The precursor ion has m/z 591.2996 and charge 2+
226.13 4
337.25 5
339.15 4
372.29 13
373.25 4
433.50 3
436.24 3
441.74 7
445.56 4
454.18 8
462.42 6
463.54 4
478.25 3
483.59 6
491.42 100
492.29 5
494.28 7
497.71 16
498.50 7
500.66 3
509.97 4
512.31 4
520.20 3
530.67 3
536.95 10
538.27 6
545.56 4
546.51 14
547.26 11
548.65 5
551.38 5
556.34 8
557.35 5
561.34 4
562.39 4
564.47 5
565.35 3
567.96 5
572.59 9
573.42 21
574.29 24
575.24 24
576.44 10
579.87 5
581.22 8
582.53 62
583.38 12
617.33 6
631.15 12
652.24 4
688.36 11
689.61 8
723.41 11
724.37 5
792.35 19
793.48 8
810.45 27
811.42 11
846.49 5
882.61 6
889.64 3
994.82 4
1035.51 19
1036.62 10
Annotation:
- y9++, 491.42
- precursor-H2O++, 582.53
- b8, 810.45
- b8-H2O, 792.35
- b10, 1035.51
- y3, 372.29
- b8 13C, 811.42
- b7, 723.41
- y7, 688.36
- b10 13C, 1036.62
- b8-H2O 13C, 793.48
- y8++, 441.74
- b4, 494.28
- y8, 882.61
- b5, 551.38
- b7 13C, 724.37
- y3 13C, 373.25
- y5-H2O, 512.31
Possible peptides:
1. AEVH(+57.02)GTASPQK	0.75
Measured neutral mass: 1180.585 Da

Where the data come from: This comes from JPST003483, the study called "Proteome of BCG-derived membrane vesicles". The biological material was derived from Mycobacterium tuberculosis variant bovis BCG. Sample details: strain: BCG; material: membrane vesicles; extract: SDS-PAGE in-gel tryptic digest. The digest was prepared with trypsin. The instrument was LTQ Orbitrap Velos Pro. Expect fragment mass errors of up to 0.5 m/z.